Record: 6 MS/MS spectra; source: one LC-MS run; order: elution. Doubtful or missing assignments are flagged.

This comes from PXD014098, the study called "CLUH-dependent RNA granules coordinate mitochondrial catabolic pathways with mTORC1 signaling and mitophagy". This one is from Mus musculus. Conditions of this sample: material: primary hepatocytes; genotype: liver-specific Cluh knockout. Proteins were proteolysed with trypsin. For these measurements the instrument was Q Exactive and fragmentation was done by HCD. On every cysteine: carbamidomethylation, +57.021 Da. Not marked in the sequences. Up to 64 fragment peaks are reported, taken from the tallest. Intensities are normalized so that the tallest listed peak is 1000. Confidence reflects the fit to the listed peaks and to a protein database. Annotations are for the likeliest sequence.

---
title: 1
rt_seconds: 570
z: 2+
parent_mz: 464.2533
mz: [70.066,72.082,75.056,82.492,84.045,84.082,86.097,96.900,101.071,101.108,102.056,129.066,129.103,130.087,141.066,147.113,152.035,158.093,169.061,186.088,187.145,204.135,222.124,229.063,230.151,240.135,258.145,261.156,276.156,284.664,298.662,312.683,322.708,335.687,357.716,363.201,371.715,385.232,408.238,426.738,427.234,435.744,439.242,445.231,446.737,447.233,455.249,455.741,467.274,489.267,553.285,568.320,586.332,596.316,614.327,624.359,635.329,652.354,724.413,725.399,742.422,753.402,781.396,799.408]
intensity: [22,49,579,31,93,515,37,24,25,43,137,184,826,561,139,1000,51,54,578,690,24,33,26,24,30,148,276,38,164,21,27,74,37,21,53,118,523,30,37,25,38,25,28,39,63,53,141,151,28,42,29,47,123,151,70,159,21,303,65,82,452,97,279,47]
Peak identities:
m/z 147.11: y1
m/z 276.16: y2
m/z 489.27: y5
m/z 742.42: y7
m/z 371.72: y7^2
m/z 435.74: y8^2
m/z 186.09: b2
m/z 439.24: b4
m/z 553.29: b6
m/z 652.35: b7
m/z 781.40: b8
m/z 129.10: y1-H2O
m/z 130.09: y1-NH3
m/z 258.15: y2-H2O
m/z 724.41: y7-H2O
m/z 725.40: y7-NH3
m/z 363.20: y7-NH3^2
m/z 426.74: y8-H2O^2
m/z 427.23: y8-NH3^2
m/z 169.06: b2-NH3
m/z 635.33: b7-NH3
m/z 158.09: a2
m/z 624.36: a7
m/z 753.40: a8
m/z 455.25: precursor-H2O^2
m/z 455.74: precursor-NH3^2
m/z 467.27: int(PRGGV)
m/z 596.32: int(PRGGVE)
m/z 70.07: P immonium
m/z 72.08: V immonium
m/z 84.05: E-H2O immonium
m/z 84.08: K-NH3 immonium
m/z 101.07: Q immonium
m/z 101.11: K immonium
m/z 102.06: E immonium
Peptide: GQPRGGVEK - 99%
Formula: C38H66N14O13
Calculated mass: 926.4934 Da
Precursor error: -1.4 ppm
Organism: Mus musculus
Order not fixed by the main ion series: P3-R4

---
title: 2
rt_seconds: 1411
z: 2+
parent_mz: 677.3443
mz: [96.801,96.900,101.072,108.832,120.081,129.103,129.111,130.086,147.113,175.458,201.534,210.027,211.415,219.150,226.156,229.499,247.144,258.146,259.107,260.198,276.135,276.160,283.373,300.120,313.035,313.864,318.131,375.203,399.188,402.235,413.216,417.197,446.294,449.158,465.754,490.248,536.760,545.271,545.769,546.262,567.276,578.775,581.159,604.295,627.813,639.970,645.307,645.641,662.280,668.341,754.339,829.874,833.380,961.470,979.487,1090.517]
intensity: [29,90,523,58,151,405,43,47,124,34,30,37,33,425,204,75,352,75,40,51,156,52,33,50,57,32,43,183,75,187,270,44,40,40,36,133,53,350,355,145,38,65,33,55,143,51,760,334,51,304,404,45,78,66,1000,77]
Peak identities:
m/z 147.11: y1
m/z 276.16: y2
m/z 413.22: y3
m/z 754.34: y6
m/z 979.49: y8
m/z 490.25: y8^2
m/z 627.81: y10^2
m/z 247.14: b2
m/z 375.20: b3
m/z 604.30: b10^2
m/z 129.10: y1-H2O
m/z 130.09: y1-NH3
m/z 258.15: y2-H2O
m/z 961.47: y8-H2O
m/z 1090.52: y9-NH3
m/z 545.27: y9-H2O^2
m/z 545.77: y9-NH3^2
m/z 219.15: a2
m/z 668.34: precursor-H2O^2
m/z 226.16: int(PK)
m/z 276.14: int(FQ)
m/z 567.28: int(PKPED)
m/z 101.07: Q immonium
m/z 120.08: F immonium
Peptide: VFQPKPEDHEK - 99%
Formula: C61H92N16O19
Calculated mass: 1352.6725 Da
Precursor error: +1.2 ppm
Organism: Mus musculus
Order not fixed by the main ion series: P4-K5, P6-D8

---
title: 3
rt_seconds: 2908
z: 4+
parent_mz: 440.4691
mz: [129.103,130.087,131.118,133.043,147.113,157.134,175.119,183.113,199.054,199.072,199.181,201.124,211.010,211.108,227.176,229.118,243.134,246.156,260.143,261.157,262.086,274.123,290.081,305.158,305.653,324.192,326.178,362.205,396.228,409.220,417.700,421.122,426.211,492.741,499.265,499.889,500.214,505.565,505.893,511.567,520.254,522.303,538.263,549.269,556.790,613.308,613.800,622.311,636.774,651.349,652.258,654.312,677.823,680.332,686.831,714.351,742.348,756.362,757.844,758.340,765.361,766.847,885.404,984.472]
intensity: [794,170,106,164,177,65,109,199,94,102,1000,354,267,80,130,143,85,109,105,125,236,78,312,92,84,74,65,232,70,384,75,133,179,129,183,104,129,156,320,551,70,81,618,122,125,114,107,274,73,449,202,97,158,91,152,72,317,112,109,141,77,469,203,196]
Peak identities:
m/z 147.11: y1
m/z 261.16: y2
m/z 362.21: y3
m/z 499.27: y4
m/z 756.36: y6
m/z 885.40: y7
m/z 984.47: y8
m/z 492.74: y8^2
m/z 556.79: y9^2
m/z 622.31: y10^2
m/z 686.83: y11^2
m/z 766.85: y12^2
m/z 511.57: y12^3
m/z 549.27: y13^3
m/z 227.18: b2
m/z 129.10: y1-H2O
m/z 130.09: y1-NH3
m/z 305.16: y5-H2O^2
m/z 305.65: y5-NH3^2
m/z 613.31: y10-H2O^2
m/z 613.80: y10-NH3^2
m/z 677.82: y11-H2O^2
m/z 757.84: y12-H2O^2
m/z 758.34: y12-NH3^2
m/z 199.18: a2
m/z 201.12: int(VE-CO)
m/z 211.11: int(VE-H2O)
m/z 229.12: int(VE)
m/z 260.14: int(MK)
m/z 262.09: int(CE-CO)
m/z 274.12: int(IC)
m/z 290.08: int(CE)
m/z 421.12: int(CEM)
m/z 133.04: C(cam) immonium
Peptide: LICEMKVEEQHTNK - 99%
Formula: C73H123N21O25S2
Calculated mass: 1757.8440 Da
Precursor error: +1.8 ppm
Organism: Mus musculus
Order not fixed by the main ion series: E9-Q10

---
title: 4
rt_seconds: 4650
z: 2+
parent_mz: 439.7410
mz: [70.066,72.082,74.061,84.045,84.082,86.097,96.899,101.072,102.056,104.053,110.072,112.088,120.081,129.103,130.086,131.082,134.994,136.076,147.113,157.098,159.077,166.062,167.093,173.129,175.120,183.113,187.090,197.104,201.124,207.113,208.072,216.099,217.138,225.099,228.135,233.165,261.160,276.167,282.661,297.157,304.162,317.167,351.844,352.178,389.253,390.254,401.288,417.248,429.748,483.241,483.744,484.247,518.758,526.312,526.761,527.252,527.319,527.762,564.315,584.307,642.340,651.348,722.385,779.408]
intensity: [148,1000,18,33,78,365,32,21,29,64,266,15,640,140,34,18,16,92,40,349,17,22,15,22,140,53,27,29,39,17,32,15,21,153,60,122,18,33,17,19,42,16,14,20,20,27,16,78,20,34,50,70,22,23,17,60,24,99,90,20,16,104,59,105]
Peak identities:
m/z 175.12: y1
m/z 417.25: y3
m/z 564.32: y4
m/z 282.66: y4^2
m/z 651.35: y5
m/z 228.14: b2
m/z 297.16: b3-H2O
m/z 84.05: E-H2O immonium
m/z 84.08: K-NH3 immonium
m/z 86.10: L/I immonium
m/z 102.06: E immonium
m/z 112.09: R-NH3 immonium
m/z 120.08: F immonium
Peptide: (+42.01)-KGSFELR - 55%; else K(+42.01)GSFELR - 10%; else something else - 35%
Localization is not certain.

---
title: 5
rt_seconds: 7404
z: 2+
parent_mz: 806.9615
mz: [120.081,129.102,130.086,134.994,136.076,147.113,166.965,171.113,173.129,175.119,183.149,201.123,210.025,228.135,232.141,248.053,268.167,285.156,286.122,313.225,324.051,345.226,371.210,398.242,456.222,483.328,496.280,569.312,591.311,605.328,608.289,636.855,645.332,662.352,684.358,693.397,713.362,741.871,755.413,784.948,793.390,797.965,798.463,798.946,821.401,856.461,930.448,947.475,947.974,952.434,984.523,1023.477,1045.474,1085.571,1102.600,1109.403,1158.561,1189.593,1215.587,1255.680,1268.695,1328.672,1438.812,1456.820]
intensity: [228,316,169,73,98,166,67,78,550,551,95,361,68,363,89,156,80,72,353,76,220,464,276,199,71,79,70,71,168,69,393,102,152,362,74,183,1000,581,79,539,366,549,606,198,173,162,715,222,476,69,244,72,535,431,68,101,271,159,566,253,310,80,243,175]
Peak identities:
m/z 175.12: y1
m/z 232.14: y2
m/z 345.23: y3
m/z 1102.60: y10
m/z 636.86: y12^2
m/z 693.40: y13^2
m/z 228.14: b3
m/z 398.24: b5
m/z 1268.70: b13
m/z 1438.81: b15
m/z 755.41: y7-NH3
m/z 856.46: y8-NH3
m/z 984.52: y9-NH3
m/z 1085.57: y10-NH3
m/z 1255.68: y12-NH3
Peptide: AGVIGLTQTAARELGR - 90%
Formula: C68H121N23O22
Calculated mass: 1611.9057 Da
Precursor error: +1.7 ppm
Organism: Mus musculus
Order not fixed by the main ion series: A1-V3, T7-E13

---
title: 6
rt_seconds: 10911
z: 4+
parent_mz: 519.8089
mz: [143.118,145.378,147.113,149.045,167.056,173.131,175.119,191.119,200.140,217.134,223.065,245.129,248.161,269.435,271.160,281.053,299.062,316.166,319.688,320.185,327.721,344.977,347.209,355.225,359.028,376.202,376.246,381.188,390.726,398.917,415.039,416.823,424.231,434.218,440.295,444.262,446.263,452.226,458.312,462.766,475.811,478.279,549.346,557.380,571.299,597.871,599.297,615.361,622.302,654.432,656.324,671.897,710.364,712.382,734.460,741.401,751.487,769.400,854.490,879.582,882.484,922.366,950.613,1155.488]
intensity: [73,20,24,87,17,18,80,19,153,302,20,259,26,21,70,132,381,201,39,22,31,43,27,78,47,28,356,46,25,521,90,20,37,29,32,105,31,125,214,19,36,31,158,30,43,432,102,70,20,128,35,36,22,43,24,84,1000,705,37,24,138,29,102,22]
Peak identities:
m/z 175.12: y1
m/z 458.31: y4
m/z 557.38: y5
m/z 654.43: y6
m/z 327.72: y6^2
m/z 751.49: y7
m/z 376.25: y7^2
m/z 879.58: y8
m/z 440.30: y8^2
m/z 950.61: y9
m/z 475.81: y9^2
m/z 549.35: y10^2
m/z 597.87: y11^2
m/z 398.92: y11^3
m/z 381.19: b4
m/z 452.23: b5
m/z 599.30: b6
m/z 712.38: b7
m/z 769.40: b8
m/z 882.48: b9
m/z 734.46: y7-NH3
m/z 434.22: b5-H2O
m/z 376.20: b8-H2O^2
m/z 424.23: a5
m/z 571.30: a6
m/z 741.40: a8
m/z 854.49: a9
m/z 200.14: int(AK)
m/z 217.13: int(PF-CO)
m/z 245.13: int(PF)
m/z 316.17: int(PFA)
m/z 347.21: int(FAK)
m/z 444.26: int(PFAK)
Peptide: SGVHAFLGIPFAKPPVGLLR - 99%
Formula: C100H158N26O22
Calculated mass: 2075.2044 Da
Precursor error: +1.0 ppm
Organism: Mus musculus
Order not fixed by the main ion series: S1-H4, G17-L19